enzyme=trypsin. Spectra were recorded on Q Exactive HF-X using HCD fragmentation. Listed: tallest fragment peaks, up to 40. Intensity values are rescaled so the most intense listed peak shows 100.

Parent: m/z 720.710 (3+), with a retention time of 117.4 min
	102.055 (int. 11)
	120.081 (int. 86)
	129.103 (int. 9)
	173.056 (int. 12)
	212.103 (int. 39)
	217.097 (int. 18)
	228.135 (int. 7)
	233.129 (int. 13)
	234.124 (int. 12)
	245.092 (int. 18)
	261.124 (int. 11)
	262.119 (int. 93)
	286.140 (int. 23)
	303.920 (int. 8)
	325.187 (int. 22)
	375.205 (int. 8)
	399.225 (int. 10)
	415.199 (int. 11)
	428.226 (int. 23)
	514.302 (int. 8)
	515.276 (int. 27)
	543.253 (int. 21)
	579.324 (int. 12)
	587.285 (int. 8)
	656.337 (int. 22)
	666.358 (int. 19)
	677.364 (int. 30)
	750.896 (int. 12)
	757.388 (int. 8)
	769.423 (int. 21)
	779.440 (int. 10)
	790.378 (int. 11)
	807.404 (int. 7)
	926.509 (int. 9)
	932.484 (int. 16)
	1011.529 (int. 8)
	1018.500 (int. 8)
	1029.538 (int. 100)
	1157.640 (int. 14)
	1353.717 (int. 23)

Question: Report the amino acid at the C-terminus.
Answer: K = lysine.

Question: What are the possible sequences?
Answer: FNLGLDFPNLPYLIDGSHK, 99%

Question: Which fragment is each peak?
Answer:
  120.08 Imm-F
  129.10 y_1-18
  173.06 int(DG)
  212.10 int(PN)
  228.14 int(NL)
  233.13 int(PY-28)
  234.12 a_2
  245.09 b_2-17
  261.12 int(PY)
  262.12 b_2
  286.14 int(GLD)
  325.19 int(PNL)
  375.21 b_3
  399.23 int(LGLD)
  415.20 b_4-17
  428.23 y_4
  515.28 y_9(2+)
  543.25 y_5
  656.34 y_6
  677.36 y_12(2+)
  750.90 y_13(2+)
  769.42 y_7
  790.38 b_7-17
  807.40 b_7
  932.48 y_8
  1011.53 y_9-18
  1018.50 b_9
  1029.54 y_9
  1353.72 y_12